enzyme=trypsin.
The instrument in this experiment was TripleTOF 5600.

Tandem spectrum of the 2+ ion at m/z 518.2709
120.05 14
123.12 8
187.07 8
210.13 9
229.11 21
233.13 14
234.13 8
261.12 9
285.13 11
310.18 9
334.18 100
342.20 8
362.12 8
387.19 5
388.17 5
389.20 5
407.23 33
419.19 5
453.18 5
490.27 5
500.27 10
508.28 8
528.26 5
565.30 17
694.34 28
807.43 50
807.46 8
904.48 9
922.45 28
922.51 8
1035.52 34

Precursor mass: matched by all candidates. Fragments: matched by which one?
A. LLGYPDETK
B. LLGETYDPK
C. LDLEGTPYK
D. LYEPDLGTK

The answer is C. Ion types: b and y; matched: 1 for A, 1 for B, 10 for C and 1 for D.

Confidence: secure, 99%
Peak identities:
| m/z | ion |
|---|---|
| 310.18 | y2 |
| 407.23 | y3 |
| 508.28 | y4 |
| 565.30 | y5 |
| 694.34 | y6 |
| 807.43 | y7 |
| 922.45 | y8 |
| 229.11 | b2 |
| 342.20 | b3 |
| 528.26 | b5 |
| 490.27 | y4-H2O |
| 500.27 | a5 |
| 187.07 | int. EG |
| 233.13 | int. PY-CO |
| 261.12 | int. PY |
| 419.19 | int. GTPY |